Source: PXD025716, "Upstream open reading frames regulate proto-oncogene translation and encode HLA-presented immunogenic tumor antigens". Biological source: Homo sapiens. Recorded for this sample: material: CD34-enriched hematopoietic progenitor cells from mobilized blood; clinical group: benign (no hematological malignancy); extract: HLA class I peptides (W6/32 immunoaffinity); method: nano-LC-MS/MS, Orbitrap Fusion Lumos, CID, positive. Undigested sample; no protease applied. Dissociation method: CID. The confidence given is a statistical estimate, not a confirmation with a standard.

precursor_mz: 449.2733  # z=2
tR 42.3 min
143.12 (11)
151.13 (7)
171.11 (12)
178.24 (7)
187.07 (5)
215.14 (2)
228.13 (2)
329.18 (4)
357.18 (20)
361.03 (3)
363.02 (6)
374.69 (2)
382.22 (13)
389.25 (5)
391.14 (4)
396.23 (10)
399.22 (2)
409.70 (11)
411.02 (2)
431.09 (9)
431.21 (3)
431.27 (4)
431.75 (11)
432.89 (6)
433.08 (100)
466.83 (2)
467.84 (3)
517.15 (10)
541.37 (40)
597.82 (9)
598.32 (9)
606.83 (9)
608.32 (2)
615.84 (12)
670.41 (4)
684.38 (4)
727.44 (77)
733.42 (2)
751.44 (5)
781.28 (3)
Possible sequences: {"GLGEPLALK": "very strong, 99%"}
Modified residues: none
Error: -1.2 ppm
Explained intensity: 39%
Backbone bonds with an ion: 4 of 8
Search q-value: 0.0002
Source protein: Nurim (NRM, Q8IXM6)
Taxon: Homo sapiens
Neutral mass: 896.532 Da
Residues whose order the peaks leave open: G1-L2, P5-L8
Fragment annotation: 143.12 is a2, 171.11 is b2, 228.13 is b3, 329.18 is a4, 357.18 is b4, 541.37 is y5, 670.41 is y6, 727.44 is y7, 733.42 is b8-H2O, 751.44 is b8